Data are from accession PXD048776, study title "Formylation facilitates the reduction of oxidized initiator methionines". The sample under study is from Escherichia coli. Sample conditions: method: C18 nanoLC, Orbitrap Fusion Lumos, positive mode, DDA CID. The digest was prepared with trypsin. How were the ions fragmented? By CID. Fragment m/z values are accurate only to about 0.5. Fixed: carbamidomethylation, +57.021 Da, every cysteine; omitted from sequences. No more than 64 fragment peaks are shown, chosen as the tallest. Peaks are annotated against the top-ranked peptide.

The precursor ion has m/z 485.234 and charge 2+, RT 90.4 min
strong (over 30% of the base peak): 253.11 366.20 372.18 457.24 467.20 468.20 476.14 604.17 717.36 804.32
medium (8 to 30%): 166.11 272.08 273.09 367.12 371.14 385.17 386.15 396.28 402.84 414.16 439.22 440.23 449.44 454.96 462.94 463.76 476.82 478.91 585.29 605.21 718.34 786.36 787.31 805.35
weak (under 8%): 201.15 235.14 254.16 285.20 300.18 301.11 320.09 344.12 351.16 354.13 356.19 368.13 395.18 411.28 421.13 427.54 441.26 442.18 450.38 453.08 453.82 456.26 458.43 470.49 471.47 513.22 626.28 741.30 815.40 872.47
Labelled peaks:
mz,ion
166.11,y1+ +F
253.11,y2+ +S
366.20,y3+ +I
513.22,y4+ +M(ox)
626.28,y5+ +L
741.30,y6+ +D
344.12,b3+ +IDD
457.24,b4+ +L
604.17,b5+ +M(ox)
717.36,b6+ +I
804.32,b7+ +S
235.14,y2-H2O+
439.22,b4-H2O+
786.36,b7-H2O+
201.15,a2+
476.14,p-H2O++
367.12,y3+ M+1
458.43,b4+ M+1
605.21,b5+ M+1
718.34,b6+ M+1
787.31,b7-H2O+ M+1
805.35,b7+ M+1
Plausible peptides:
* IDDLM(ox)ISF - 99%
Modifications: oxidation on M5; Matched intensity: 57%; Backbone bonds with an ion: 6 of 7; Taxon: Escherichia coli; Specificity: one end was not made by the enzyme; Order not fixed by the main ion series: I1-D2